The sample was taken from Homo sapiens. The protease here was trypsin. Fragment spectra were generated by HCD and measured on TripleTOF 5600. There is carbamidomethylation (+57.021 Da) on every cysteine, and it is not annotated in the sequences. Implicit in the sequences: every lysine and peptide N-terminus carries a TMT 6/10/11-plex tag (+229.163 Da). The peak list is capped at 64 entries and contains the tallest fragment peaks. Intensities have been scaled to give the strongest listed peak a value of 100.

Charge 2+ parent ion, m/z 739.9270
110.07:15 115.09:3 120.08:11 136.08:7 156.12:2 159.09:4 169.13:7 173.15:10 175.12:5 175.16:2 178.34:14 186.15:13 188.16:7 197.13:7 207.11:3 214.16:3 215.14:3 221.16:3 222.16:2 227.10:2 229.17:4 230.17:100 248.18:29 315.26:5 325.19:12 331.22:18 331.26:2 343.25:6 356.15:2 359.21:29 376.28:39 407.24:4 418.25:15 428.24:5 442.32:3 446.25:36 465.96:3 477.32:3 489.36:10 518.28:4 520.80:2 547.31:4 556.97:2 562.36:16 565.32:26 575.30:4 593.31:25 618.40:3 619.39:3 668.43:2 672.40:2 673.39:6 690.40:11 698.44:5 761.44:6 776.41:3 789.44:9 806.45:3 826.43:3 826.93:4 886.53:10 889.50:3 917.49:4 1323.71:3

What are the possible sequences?
1. ESFPVQWK, probability 99%

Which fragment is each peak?
376.28 y1 +K, 562.36 y2 +W, 886.53 y5 +PVQ, 359.21 b1 +E, 446.25 b2 +S, 593.31 b3 +F, 917.49 b6 +PVQ, 673.39 y3-NH3, 428.24 b2-H2O, 575.30 b3-H2O, 331.22 a1, 418.25 a2, 565.32 a3, 889.50 a6, 169.13 int PV-CO, 197.13 int PV, 325.19 int PVQ, 120.08 immonium F, 159.09 immonium W, 230.17 tag ion